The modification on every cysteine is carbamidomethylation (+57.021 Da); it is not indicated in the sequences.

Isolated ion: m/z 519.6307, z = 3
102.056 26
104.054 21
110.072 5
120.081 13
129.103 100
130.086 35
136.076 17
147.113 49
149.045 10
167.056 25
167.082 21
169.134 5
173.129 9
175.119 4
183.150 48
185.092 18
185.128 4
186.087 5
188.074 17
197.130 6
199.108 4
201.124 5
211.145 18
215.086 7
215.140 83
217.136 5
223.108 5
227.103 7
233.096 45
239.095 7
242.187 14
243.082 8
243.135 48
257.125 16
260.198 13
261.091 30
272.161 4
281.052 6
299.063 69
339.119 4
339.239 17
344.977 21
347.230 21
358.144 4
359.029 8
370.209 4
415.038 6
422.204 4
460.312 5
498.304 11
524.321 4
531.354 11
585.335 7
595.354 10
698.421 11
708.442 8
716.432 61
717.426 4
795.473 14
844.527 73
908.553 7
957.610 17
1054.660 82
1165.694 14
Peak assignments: y1 +K 147.11, y2 +I 260.20, y3 +S 347.23, y4 +L 460.31, y5 +A 531.35, y7 +GQ 716.43, y8 +K 844.53, y9 +L 957.61, y10 +P 1054.66, b2 +IE 243.14, y1-H2O 129.10, y1-NH3 130.09, y2-H2O 242.19, y7-H2O 698.42, y11-H2O 1165.69, a2 215.14, int(LS-CO) 173.13, int(PL-CO) 183.15, int(AL) 185.13, int(GQ) 186.09, int(EP-CO) 199.11, int(LS) 201.12, int(PL) 211.15, int(EP) 227.10, int(EM-CO) 233.10, int(EM-H2O) 243.08, int(GQA) 257.13, int(EM) 261.09, int(ALS) 272.16, int(PLK) 339.24, int(MEP) 358.14, int(GQAL) 370.21, int(PLKGQ) 524.32, int(PLKGQA) 595.35, E immonium 102.06, M immonium 104.05
Peptide: IEMEPLKGQALSIK
Match probability: 99%
Modified residues: none
Monoisotopic mass: 1555.8644 Da
Error: +3.8 ppm
Share of listed intensity explained: 74%
Measured neutral mass: 1555.870 Da
Residues the ladder does not order: I1-E2, M3-E4, G8-Q9

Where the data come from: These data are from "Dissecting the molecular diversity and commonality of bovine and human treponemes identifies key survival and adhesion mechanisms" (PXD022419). Experimental condition: material: cell pellet. The digesting enzyme was trypsin. Acquisition instrument: Q Exactive.